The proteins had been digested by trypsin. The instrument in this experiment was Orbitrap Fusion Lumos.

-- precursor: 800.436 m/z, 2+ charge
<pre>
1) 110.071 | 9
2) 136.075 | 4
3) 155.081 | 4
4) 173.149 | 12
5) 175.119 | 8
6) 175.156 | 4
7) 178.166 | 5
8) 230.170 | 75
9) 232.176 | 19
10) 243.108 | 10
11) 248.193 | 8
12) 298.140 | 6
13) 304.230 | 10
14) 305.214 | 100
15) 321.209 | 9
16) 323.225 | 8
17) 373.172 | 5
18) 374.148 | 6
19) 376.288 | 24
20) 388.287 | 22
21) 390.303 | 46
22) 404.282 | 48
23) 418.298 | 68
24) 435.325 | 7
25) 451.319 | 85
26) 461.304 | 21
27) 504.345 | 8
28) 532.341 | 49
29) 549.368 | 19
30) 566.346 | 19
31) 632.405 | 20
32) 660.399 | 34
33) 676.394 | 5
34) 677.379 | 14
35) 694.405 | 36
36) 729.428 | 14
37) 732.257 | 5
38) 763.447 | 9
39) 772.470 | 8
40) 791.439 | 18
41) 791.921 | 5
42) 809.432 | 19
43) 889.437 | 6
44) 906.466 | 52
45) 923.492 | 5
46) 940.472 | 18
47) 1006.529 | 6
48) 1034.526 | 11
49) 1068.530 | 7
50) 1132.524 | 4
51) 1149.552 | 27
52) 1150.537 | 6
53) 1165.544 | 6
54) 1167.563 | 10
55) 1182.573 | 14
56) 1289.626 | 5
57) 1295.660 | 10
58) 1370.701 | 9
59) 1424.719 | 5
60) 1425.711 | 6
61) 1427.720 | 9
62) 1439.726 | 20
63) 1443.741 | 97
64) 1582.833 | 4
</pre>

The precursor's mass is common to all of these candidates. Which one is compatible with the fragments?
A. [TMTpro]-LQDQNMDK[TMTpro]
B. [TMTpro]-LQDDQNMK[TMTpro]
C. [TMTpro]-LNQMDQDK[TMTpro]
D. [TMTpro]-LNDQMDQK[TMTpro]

Which one? C, [TMTpro]-LNQMDQDK[TMTpro]. Looking at matched b and y ions, we get 6 for A, 4 for B, 14 for C and 8 for D.

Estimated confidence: confident, 99%
Labelled peaks: {"intact tag": 305.214, "y1": 451.319, "b1": 418.298, "b5": 906.466, "b2": 532.341, "a1": 390.303, "y3": 694.405, "b3": 660.399, "b7": 1149.552, "a3": 632.405, "y4": 809.432, "y2": 566.346, "y5": 940.472, "b4": 791.439, "y3-NH3": 677.379, "y7": 1182.573, "b6": 1034.526, "int. NQ": 243.108, "a4": 763.447, "a2": 504.345, "y6": 1068.530, "y7-NH3": 1165.544, "b5-NH3": 889.437, "a6": 1006.529, "int. NQM": 374.148, "precursor-NH3++": 791.921, "y3-H2O": 676.394, "b7-NH3": 1132.524}